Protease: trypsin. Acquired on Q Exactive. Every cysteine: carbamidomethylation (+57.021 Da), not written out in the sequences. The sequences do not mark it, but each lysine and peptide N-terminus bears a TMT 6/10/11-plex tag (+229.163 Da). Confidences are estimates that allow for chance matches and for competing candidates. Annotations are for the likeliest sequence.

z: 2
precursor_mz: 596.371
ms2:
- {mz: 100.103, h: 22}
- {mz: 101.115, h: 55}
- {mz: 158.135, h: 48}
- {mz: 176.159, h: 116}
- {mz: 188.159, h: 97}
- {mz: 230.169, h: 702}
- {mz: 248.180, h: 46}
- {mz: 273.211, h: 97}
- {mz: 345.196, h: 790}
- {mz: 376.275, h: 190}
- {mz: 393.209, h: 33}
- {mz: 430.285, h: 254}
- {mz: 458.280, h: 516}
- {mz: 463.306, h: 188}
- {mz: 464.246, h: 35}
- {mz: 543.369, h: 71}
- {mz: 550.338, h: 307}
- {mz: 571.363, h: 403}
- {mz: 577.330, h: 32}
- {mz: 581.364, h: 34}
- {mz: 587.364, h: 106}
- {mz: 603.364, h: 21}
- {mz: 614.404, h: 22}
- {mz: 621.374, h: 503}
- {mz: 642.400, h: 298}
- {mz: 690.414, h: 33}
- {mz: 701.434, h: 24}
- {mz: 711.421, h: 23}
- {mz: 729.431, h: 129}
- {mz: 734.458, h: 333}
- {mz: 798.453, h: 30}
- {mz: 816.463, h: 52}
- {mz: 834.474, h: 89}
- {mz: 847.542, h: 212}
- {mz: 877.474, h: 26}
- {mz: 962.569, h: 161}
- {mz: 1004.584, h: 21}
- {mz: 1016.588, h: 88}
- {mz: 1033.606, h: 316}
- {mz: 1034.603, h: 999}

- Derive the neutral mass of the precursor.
  The m/z less the proton mass (1.00728), all multiplied by 2, is 1190.727 Da.

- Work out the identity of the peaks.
  230.17 [intact tag], 345.20 [b1], 376.28 [y1], 430.29 [a2], 458.28 [b2], 463.31 [y2], 543.37 [a3], 550.34 [y3], 571.36 [b3], 587.36 [prec-H2O(2+)], 603.36 [y4-H2O], 614.40 [a4], 621.37 [y4], 642.40 [b4], 701.43 [a5], 711.42 [b5-H2O], 729.43 [b5], 734.46 [y5], 798.45 [b6-H2O], 816.46 [b6], 847.54 [y6]

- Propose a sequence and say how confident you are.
  DILASSK - confident, 99%